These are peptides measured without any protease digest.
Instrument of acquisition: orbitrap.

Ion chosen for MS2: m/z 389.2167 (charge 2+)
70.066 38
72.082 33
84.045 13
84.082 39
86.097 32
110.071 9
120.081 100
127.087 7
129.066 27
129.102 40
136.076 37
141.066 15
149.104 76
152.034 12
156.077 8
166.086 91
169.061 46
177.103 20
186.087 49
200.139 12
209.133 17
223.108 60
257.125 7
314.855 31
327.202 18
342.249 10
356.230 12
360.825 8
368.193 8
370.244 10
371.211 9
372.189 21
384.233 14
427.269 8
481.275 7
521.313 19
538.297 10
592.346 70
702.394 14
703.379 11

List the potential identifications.
GQAKGLGF
Confidence: very likely

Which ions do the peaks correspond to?
120.081 imm. F
166.086 y1
592.346 y6
223.108 y2
186.087 b2
169.061 b2-NH3
84.082 imm. K-NH3
86.097 imm. L/I
521.313 y5
84.045 imm. Q-NH3
200.139 int(AK)
356.230 int(KGLG)
703.379 y7-NH3
370.244 int(AKGL)
538.297 b6-NH3
368.193 b4-NH3
257.125 b3

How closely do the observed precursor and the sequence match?
Error +1.0 ppm vs. calculated m/z 389.2163.

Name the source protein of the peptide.
Pro-interleukin-16 (IL16, Q14005), residues 222 to 229.

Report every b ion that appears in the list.
b2 and b3.